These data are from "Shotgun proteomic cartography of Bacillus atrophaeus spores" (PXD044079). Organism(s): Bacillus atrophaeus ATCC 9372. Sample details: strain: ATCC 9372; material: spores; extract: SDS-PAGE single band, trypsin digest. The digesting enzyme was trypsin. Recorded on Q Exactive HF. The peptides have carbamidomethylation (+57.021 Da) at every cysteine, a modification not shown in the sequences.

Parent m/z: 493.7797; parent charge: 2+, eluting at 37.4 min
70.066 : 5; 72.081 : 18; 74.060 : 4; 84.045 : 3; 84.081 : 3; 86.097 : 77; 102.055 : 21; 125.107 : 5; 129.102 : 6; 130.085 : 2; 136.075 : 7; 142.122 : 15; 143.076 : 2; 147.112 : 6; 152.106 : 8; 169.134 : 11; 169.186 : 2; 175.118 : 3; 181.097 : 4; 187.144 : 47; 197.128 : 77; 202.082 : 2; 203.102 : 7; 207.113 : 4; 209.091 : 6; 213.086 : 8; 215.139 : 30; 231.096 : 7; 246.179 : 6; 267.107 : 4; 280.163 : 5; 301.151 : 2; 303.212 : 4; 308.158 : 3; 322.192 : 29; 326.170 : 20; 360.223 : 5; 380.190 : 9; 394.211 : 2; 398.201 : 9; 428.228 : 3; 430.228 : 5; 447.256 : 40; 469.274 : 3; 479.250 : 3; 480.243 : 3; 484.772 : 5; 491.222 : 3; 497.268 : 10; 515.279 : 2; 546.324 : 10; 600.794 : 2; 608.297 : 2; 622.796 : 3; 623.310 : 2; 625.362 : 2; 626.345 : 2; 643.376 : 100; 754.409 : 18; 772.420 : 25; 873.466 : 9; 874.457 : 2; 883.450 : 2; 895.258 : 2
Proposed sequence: LTEPVSNVK
Confidence: 99%
Modifications: none | Elemental formula: C43H75N11O15 | Calculated mass: 985.5444 Da | Precursor error: +0.4 ppm | Intensity explained: 83% | Observed mass: 985.545 Da | Residues the ladder does not order: none
Identified fragments: 147.11: y1, 246.18: y2, 360.22: y3, 447.26: y4, 546.32: y5, 643.38: y6, 322.19: y6^2, 772.42: y7, 873.47: y8, 215.14: b2, 129.10: y1-H2O, 130.09: y1-NH3, 430.23: y4-NH3, 625.36: y6-H2O, 626.35: y6-NH3, 754.41: y7-H2O, 428.23: y8-H2O^2, 197.13: b2-H2O, 326.17: b3-H2O, 187.14: a2, 484.77: prec-H2O^2, 202.08: int. SN, 203.10: int. TE-CO, 213.09: int. TE-H2O, 231.10: int. TE, 301.15: int. VSN, 398.20: int. PVSN, 497.27: int. PVSNV, 70.07: imm(P), 72.08: imm(V), 74.06: imm(T), 84.05: imm(E-H2O), 84.08: imm(K-NH3), 86.10: imm(L/I), 102.06: imm(E)